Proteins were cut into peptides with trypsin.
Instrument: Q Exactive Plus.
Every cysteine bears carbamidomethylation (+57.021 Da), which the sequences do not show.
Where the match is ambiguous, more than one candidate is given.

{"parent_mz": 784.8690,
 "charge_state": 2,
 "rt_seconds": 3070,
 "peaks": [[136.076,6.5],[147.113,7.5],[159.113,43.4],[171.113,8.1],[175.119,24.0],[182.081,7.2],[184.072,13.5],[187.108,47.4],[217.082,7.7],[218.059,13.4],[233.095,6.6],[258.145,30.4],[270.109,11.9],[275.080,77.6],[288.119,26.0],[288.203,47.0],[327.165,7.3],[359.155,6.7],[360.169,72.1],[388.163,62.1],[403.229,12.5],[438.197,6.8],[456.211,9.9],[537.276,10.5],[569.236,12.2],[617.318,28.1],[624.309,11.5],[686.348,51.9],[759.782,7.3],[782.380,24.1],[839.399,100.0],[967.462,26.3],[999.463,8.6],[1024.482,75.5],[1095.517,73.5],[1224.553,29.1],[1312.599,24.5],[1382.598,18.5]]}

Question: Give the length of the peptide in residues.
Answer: The peptide is 16 residues long.

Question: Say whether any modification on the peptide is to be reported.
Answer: No modifications to list.

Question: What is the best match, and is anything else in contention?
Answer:
- SVASEAGQGGTSSFQR, probability 99%

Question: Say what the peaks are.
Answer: 175.119 (y1), 537.276 (y4), 624.309 (y5), 782.380 (y7), 839.399 (y8), 967.462 (y9), 1024.482 (y10), 1095.517 (y11), 1224.553 (y12), 187.108 (b2), 258.145 (b3), 327.165 (b4-H2O), 456.211 (b5-H2O), 159.113 (a2), 171.113 (internal VA), 217.082 (internal SE), 270.109 (internal ASE-H2O), 288.119 (internal ASE), 359.155 (internal ASEA)

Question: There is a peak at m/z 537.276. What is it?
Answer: The peak at m/z 537.276 is assigned to y4, which represents the last 4 residues (SFQR), charge 1+.

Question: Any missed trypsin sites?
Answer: Count: 0.